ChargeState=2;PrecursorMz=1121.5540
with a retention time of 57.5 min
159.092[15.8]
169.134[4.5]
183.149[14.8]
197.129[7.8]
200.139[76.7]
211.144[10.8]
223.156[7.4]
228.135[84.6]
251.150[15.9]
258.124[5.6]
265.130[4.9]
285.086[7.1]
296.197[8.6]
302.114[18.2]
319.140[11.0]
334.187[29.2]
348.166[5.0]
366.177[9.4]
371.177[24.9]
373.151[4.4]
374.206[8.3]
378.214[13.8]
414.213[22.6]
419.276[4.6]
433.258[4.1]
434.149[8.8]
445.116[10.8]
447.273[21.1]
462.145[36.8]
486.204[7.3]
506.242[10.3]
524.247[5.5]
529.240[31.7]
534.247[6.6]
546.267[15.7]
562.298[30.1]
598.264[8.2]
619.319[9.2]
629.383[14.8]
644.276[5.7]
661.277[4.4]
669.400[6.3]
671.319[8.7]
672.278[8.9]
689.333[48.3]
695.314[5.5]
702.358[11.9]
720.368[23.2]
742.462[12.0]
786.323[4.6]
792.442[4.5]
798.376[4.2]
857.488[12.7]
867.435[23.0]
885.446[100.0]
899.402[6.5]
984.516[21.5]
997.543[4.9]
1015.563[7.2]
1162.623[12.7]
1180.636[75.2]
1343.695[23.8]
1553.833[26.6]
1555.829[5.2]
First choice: [Carbamidomethyl]-VAWDC[Carbamidomethyl]PIYPVVPVHLDGTF
Reliability: 75%
Alternative assignments: something else [25%]
Annotation:
159.092,imm(W)
169.134,int PV-CO
183.149,int PI-CO
197.129,int PV
200.139,a2
211.144,int PI
223.156,int HL-CO
228.135,b2
251.150,int HL
258.124,int AW
296.197,int PVV
302.114,int WD
334.187,int PVH
366.177,int HLD
371.177,int C[Carbamidomethyl]PI
373.151,int AWD
374.206,int PIY
414.213,b3
433.258,int VPVH
447.273,int PVHL
462.145,int WDC[Carbamidomethyl]
486.204,int DC[Carbamidomethyl]PI
529.240,b4
562.298,int PVHLD
619.319,int PVHLDG
669.400,int PIYPVV
671.319,y6-H2O
786.323,b6
867.435,y8-H2O
885.446,y8
899.402,b7
984.516,y9
1162.623,y11-H2O
1180.636,y11
1343.695,y12
1553.833,y14

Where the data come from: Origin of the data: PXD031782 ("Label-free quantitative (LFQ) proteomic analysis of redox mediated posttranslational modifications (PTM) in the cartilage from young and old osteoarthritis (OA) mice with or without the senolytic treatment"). Species of origin: Mus musculus. The study asks whether intra-articular senolytic treatment (UBX0101, a p53/MDM2 interaction inhibitor) changes oxidative post-translational modifications (advanced glycation and lipoxidation end products) and protein abundance in knee joint cartilage of young and aged mice with surgically induced osteoarthritis. Young (10 week) and aged (19 month) male mice received anterior cruciate ligament transection and then vehicle or UBX0101 injections, and cartilage proteins were analysed by label-free proteomics. The sample: strain: C57BL/6; material: knee joint cartilage; health: osteoarthritis (anterior cruciate ligament transection). The digest was prepared with trypsin. The data come from Q Exactive HF.